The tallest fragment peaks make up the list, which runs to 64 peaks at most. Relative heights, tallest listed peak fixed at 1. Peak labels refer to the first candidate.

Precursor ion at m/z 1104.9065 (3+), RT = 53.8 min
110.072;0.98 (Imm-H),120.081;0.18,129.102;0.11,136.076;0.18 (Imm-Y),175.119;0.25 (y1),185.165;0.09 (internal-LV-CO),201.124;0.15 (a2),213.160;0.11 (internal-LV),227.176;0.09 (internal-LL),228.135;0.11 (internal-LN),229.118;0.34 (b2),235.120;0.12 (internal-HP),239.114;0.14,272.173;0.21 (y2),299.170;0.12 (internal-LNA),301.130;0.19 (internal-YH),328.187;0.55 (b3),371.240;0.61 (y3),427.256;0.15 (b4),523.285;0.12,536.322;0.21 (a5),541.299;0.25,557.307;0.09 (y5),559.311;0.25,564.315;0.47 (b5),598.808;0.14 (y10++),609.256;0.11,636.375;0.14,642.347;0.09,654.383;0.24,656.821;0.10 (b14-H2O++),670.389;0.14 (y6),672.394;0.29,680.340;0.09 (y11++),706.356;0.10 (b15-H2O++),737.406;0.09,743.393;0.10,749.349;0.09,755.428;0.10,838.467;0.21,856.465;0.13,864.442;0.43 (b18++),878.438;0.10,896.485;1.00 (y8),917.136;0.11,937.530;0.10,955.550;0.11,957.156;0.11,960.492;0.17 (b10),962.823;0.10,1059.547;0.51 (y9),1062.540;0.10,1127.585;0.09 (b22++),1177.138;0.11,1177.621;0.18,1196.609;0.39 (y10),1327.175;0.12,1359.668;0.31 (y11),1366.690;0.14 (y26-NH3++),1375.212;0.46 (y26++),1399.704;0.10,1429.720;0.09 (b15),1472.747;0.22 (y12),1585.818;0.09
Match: DLVVHPGAGNPDGTVLNALLYHYPEIADVPR (99%)
Modifications: none | Elemental formula: C150H230N40O45 | Theoretical neutral mass: 3311.6939 Da | Precursor error: +1.1 ppm | Cleavages seen: 17 of 30 | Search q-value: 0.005 | Order taken from the database: D1-L2, P6-N10, P11-V15, L16-A18, P24-E25, A27-D28

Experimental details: Proteolytic enzyme: trypsin. Recorded on Q Exactive.